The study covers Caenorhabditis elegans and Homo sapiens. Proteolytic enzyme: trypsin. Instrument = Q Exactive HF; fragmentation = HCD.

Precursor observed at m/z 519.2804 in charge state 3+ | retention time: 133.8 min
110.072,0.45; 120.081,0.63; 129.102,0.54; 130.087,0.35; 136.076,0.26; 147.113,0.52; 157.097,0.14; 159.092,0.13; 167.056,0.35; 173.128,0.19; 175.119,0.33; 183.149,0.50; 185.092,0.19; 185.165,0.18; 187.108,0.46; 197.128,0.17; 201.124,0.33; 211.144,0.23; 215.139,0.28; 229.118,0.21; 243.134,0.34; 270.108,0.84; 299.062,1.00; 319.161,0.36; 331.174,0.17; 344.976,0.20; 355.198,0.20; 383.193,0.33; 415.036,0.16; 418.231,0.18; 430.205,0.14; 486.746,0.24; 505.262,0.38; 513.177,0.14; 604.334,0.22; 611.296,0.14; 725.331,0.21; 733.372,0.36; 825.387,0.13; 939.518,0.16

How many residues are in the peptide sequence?
Residue count: 15.

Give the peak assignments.
270.11 internal PGD; 129.10 y1-H2O; 147.11 y1; 505.26 y5; 319.16 y3; 733.37 y7; 130.09 y1-NH3; 243.13 b2; 383.19 internal PGDL; 215.14 a2; 604.33 y6; 418.23 y4

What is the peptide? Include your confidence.
ELVPGDLVEVSVGDK (near certain, 99%)